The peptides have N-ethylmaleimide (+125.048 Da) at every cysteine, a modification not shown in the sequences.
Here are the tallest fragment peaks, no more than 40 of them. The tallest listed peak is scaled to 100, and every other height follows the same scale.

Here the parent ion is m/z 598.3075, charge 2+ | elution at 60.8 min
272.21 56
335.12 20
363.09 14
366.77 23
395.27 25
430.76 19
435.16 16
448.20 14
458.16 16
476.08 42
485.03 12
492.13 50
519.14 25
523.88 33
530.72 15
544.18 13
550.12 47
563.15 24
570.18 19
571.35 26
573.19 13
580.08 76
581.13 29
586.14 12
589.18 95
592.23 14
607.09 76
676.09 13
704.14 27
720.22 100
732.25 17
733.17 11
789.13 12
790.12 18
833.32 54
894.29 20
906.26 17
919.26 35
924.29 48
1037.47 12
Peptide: ASGFLLDGYPR
Est. probability: 0.99
Also possible: none close
Chemical formula: C55H82N14O16 | Calculated monoisotopic mass: 1194.6033 Da | Explained intensity: 49% | Bond coverage: 8 of 10
Peaks accounted for: y2 272.21, y3 435.16, y4 492.13, y5 607.09, y6 720.22, y7 833.32, y9 1037.47, y9(2+) 519.14, y10(2+) 563.15, b4 363.09, b5 476.08, b7 704.14, b9 924.29, b5-H2O 458.16, b9-H2O 906.26, a4 335.12

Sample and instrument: Protease: trypsin. Data were collected with CID fragmentation on Orbitrap Fusion Lumos. MS2 resolution: low (0.5 m/z tolerance).